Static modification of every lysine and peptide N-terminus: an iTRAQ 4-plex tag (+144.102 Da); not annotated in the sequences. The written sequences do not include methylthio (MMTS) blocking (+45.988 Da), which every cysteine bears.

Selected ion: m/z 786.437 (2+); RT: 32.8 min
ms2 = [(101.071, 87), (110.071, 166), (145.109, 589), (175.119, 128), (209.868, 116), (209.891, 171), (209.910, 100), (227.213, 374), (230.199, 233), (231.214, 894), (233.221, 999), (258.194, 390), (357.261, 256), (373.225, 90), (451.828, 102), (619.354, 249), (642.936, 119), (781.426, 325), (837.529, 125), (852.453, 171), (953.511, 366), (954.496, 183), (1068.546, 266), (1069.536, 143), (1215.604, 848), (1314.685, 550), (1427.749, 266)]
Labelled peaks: imm. H = 110.071, whole tag = 145.109, y1 = 175.119, a1 = 230.199, b1 = 258.194, b2 = 357.261, b4 = 619.354, y7 = 781.426, y8 = 852.453, y9 = 953.511, y10 = 1068.546, y11 = 1215.604, y12 = 1314.685
Hits:
1. IVFDTAPTGHTLR (confidence 0.99)
Elemental formula: C68[13C]3H114N19[15N]O20; Monoisotopic mass: 1570.8589 Da; Matched intensity: 55%; Bond coverage: 7 of 12; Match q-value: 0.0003; Neutral mass: 1570.859 Da; Order not shown by the fragments: P7-L12

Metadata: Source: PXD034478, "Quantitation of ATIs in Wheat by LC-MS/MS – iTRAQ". The study covers Triticum aestivum and Triticum turgidum subsp. durum. Conditions of this sample: material: wholemeal flour (grain); extract: total extractable protein (50% 1-propanol, Tris-HCl, DTT), tryptic peptides; itraq mix: control cultivar (114, 116) and ATI-silenced line (115, 117). For digestion, trypsin was used. These spectra were measured on Q Exactive HF.